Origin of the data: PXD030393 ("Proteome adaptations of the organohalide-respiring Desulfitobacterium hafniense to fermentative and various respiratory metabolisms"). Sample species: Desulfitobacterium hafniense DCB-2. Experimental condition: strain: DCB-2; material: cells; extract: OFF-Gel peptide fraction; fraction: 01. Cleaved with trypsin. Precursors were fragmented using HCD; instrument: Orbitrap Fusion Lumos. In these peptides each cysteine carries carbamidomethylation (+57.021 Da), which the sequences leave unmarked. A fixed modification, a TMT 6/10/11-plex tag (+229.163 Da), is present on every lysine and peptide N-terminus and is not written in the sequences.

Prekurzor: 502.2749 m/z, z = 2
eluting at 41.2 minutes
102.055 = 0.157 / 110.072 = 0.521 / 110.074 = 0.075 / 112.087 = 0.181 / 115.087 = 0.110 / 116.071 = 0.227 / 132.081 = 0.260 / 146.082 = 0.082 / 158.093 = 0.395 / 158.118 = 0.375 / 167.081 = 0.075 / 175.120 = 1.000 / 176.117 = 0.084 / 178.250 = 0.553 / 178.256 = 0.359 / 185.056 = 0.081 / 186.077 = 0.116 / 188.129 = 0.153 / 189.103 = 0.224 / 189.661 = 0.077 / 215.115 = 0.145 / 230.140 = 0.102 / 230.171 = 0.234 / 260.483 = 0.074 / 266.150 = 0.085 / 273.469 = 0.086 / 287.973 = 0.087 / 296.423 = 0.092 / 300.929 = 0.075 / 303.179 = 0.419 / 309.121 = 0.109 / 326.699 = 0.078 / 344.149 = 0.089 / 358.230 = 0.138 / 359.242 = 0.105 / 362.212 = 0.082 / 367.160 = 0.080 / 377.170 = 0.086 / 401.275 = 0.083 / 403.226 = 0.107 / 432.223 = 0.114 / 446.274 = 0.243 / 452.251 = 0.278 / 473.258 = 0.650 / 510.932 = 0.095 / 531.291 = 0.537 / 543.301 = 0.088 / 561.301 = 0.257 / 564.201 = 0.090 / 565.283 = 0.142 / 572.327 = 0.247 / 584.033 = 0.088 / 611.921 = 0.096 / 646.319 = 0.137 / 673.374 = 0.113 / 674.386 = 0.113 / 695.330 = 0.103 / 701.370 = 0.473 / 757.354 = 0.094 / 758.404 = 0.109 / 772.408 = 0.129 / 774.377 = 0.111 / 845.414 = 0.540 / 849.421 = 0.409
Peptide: QDVEAGR
Estimated confidence: confident, 99%
Elemental formula: C38[13C]4H71N12[15N]O15 | Theoretical neutral mass: 1002.5297 Da | Share of listed intensity explained: 41% | Bond coverage: 6 of 6 | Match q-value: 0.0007 | Protein match: 2-dehydropantoate 2-reductase (Dhaf_3165, B8G1D5) | Position in protein: 260-266 | Protein's organism: Desulfitobacterium hafniense | Measured neutral mass: 1002.535 Da
Annotated peaks: 175.12 = y1, 473.26 = b2, 531.29 = y5, 701.37 = b4, 303.18 = y3, 158.09 = y1-NH3, 572.33 = b3, 230.17 = whole tag, 112.09 = imm R-NH3, 102.06 = imm E, 215.12 = y2-NH3, 358.23 = b1, 646.32 = y6, 772.41 = b5, 432.22 = y4, 673.37 = a4, 344.15 = internal-DVE, 266.15 = y5^2